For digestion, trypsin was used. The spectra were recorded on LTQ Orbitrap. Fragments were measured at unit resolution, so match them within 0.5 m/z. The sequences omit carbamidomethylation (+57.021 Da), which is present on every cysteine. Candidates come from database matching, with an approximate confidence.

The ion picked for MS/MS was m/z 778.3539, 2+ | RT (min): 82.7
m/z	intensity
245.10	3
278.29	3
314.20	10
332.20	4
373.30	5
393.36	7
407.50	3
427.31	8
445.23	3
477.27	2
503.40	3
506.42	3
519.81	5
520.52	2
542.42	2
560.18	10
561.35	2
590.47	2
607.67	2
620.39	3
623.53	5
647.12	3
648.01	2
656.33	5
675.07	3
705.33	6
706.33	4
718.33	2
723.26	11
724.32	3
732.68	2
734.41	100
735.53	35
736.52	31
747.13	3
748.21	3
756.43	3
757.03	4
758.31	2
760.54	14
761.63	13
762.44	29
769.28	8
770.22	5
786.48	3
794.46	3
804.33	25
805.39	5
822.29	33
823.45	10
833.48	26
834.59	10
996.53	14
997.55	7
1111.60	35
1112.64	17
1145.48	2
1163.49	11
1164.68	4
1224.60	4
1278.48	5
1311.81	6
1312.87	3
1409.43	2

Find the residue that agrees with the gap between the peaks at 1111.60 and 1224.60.
The distance between the peaks is 113.00, which fits the residue mass of leucine or isoleucine (L/I), 113.08.

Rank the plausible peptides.
DESIDYVPMLDMK, probability 99%

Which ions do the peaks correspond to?
| m/z | ion |
|---|---|
| 278.29 | y2 |
| 393.36 | y3 |
| 506.42 | y4 |
| 734.41 | y6 |
| 833.48 | y7 |
| 996.53 | y8 |
| 1111.60 | y9 |
| 1224.60 | y10 |
| 1311.81 | y11 |
| 656.33 | y11(2+) |
| 245.10 | b2 |
| 332.20 | b3 |
| 445.23 | b4 |
| 560.18 | b5 |
| 723.26 | b6 |
| 822.29 | b7 |
| 1163.49 | b10 |
| 1278.48 | b11 |
| 620.39 | y5-NH3 |
| 314.20 | b3-H2O |
| 427.31 | b4-H2O |
| 705.33 | b6-H2O |
| 804.33 | b7-H2O |
| 1145.48 | b10-H2O |
| 794.46 | a7 |
| 769.28 | precursor-H2O(2+) |
| 561.35 | b5 isotope |
| 724.32 | b6 isotope |
| 735.53 | y6 isotope |
| 805.39 | b7-H2O isotope |
| 823.45 | b7 isotope |
| 834.59 | y7 isotope |
| 997.55 | y8 isotope |
| 1112.64 | y9 isotope |
| 1164.68 | b10 isotope |
| 1312.87 | y11 isotope |

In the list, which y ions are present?
y2, y3, y4, y6, y7, y8, y9, y10 and y11.